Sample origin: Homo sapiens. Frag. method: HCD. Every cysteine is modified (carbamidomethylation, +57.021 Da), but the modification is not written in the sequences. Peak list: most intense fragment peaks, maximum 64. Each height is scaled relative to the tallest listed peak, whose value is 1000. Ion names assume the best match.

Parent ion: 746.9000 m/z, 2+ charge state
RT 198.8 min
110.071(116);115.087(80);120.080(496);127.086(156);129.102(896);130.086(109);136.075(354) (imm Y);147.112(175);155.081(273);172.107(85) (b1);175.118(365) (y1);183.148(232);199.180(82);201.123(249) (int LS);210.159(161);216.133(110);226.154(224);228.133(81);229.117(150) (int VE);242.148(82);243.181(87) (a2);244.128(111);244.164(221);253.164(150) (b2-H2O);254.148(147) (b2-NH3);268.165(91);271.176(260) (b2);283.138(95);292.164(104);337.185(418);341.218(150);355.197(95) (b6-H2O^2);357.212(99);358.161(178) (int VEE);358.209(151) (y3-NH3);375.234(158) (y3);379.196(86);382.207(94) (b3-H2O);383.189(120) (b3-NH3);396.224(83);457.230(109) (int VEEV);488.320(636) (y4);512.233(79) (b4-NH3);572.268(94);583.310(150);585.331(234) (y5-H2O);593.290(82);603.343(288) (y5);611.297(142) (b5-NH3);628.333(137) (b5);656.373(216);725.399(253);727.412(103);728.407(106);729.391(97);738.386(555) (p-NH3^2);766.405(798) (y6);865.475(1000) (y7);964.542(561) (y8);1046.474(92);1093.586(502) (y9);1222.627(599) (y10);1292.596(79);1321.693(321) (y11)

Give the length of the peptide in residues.
12 residues long.

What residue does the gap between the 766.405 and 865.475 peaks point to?
Peak-to-peak difference 99.070; matches valine (V), residue mass 99.068.

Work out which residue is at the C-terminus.
Arginine, symbol R.

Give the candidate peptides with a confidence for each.
[Carbamyl]-KVEEVVYDLSIR (almost certain)

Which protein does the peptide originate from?
Translin (TSN, Q15631), residues 204 to 215.

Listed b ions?
b1, b2 and b5.

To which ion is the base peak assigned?
m/z 865.475 is assigned as y7, that is, the last 7 residues (VYDLSIR), charge 1+.

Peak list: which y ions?
y1, y3, y4, y5, y6, y7, y8, y9, y10 and y11.